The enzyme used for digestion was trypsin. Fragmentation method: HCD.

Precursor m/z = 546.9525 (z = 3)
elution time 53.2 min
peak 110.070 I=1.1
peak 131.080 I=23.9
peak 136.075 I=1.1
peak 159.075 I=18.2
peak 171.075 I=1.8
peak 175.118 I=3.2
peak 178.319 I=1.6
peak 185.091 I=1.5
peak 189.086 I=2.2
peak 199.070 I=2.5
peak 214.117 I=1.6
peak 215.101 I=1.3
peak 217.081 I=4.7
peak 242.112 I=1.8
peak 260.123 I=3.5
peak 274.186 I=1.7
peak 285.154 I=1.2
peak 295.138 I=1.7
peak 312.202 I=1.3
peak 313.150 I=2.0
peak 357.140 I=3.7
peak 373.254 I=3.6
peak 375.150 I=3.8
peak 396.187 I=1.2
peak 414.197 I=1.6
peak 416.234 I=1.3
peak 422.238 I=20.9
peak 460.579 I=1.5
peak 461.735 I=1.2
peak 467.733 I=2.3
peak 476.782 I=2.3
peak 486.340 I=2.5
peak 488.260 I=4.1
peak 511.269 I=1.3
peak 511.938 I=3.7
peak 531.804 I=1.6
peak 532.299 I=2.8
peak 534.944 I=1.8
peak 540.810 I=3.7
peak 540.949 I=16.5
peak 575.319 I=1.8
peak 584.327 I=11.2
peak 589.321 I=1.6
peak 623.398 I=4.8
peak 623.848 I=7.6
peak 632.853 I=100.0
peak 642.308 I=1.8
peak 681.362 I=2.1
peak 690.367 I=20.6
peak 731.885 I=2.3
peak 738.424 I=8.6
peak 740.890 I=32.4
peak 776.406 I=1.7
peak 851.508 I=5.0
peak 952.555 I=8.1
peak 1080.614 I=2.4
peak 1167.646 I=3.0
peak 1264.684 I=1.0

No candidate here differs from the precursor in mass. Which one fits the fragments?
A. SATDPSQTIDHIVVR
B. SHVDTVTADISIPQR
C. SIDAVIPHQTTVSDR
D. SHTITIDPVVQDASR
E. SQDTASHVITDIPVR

Choice A (SATDPSQTIDHIVVR).

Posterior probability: 99%
Labelled peaks:
  110.070 H immonium
  131.080 a2
  159.075 b2
  175.118 y1
  185.091 internal PS
  189.086 internal TD-CO
  199.070 internal TD-H2O
  217.081 internal TD
  242.112 b3-H2O
  260.123 b3
  274.186 y2
  295.138 internal PSQ-H2O
  312.202 y5++
  313.150 internal PSQ
  357.140 b4-H2O
  373.254 y3
  375.150 b4
  414.197 internal PSQT
  460.579 y12+++
  476.782 y8++
  486.340 y4
  531.804 y9-H2O++
  532.299 y9-NH3++
  540.810 y9++
  540.949 parent-H2O+++
  575.319 y10-H2O++
  584.327 y10++
  623.398 y5
  623.848 y11-H2O++
  632.853 y11++
  642.308 internal PSQTID
  681.362 y12-H2O++
  690.367 y12++
  731.885 y13-H2O++
  738.424 y6
  740.890 y13++
  776.406 y14++
  851.508 y7
  952.555 y8
  1080.614 y9
  1167.646 y10